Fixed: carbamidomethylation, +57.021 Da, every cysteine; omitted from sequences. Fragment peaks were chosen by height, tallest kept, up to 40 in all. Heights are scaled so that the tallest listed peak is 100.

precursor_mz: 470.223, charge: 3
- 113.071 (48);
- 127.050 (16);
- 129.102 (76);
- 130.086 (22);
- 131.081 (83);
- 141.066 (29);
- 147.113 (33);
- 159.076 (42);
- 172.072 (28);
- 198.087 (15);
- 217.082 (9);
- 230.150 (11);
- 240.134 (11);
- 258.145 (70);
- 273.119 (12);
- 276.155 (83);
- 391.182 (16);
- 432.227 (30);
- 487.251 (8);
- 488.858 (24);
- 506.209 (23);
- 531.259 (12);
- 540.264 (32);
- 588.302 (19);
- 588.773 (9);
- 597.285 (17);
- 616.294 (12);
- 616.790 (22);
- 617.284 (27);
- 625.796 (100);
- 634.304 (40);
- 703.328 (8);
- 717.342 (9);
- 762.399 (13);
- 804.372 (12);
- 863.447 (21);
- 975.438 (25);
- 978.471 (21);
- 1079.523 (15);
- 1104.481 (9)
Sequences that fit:
#1 GTGNTDTKKDDEK (high, 99%)
Modifications: none | Elemental formula: C55H93N17O26 | Theoretical neutral mass: 1407.6478 Da | Intensity explained: 84% | Bond coverage: 11 of 12 | Source protein: Leiomodin-1 (LMOD1, P29536) | Residues: 258-270
Peaks accounted for: y1-18 at 129.102; y1-17 at 130.086; a2 at 131.081; b2-18 at 141.066; y1 at 147.113; b2 at 159.076; int(GN) at 172.072; b3-18 at 198.087; int(TD) at 217.082; int(TK) at 230.150; y2-18 at 258.145; int(TGN) at 273.119; y2 at 276.155; y3 at 391.182; y7^2 at 432.227; int(KKDD) at 487.251; y4 at 506.209; y9-18^2 at 531.259; y9^2 at 540.264; y10-17^2 at 588.773; y10^2 at 597.285; y5-18 at 616.294; y11-18^2 at 616.790; y5-17 at 617.284; y11^2 at 625.796; y5 at 634.304; y6 at 762.399; y7 at 863.447; y8 at 978.471; y9 at 1079.523

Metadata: The specimen is from Homo sapiens. Experimental condition: clinical group: histologically normal; time: adult; material: urinary bladder; extract: SDS-PAGE gel protein fractionation; method: gel fractionation, LTQ Orbitrap Elite; fraction: 09. The proteins underwent trypsin digestion. Fragmentation method: HCD.